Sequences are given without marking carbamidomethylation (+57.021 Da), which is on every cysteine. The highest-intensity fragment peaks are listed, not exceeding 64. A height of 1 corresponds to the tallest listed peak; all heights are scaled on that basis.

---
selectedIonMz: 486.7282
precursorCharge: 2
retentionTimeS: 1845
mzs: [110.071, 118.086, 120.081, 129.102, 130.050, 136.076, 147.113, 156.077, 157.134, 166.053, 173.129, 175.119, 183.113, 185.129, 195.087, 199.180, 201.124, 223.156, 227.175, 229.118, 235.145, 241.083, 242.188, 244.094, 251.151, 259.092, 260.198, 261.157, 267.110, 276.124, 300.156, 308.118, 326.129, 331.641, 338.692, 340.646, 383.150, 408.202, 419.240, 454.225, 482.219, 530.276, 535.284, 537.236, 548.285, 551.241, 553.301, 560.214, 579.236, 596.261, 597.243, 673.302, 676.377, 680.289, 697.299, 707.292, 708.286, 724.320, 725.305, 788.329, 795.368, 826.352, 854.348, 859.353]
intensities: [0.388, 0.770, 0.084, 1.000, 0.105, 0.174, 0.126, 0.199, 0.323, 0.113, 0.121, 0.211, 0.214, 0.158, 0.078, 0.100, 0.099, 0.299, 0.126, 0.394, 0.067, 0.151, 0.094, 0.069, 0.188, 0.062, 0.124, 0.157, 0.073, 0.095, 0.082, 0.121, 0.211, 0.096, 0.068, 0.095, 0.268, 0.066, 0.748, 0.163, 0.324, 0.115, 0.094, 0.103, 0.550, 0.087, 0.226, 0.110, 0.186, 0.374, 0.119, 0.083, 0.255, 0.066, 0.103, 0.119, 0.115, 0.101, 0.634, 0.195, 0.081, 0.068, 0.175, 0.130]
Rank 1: LADLM[Oxidation]EQH (confidence 80%)
Precursor neutral mass: 971.442 Da
Interpreted peaks: 156.08 = y1; 560.21 = y4; 673.30 = y5; 788.33 = y6; 859.35 = y7; 185.13 = b2; 300.16 = b3; 267.11 = y2-NH3; 795.37 = y7-CH4SO; 157.13 = a2; 110.07 = immonium H

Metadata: Sample source (organism): Danio rerio. Sample conditions: material: gut; genotype: wild type. The protein sample was treated with trypsin for digestion. Which instrument and fragmentation? Orbitrap Exploris 480 and HCD.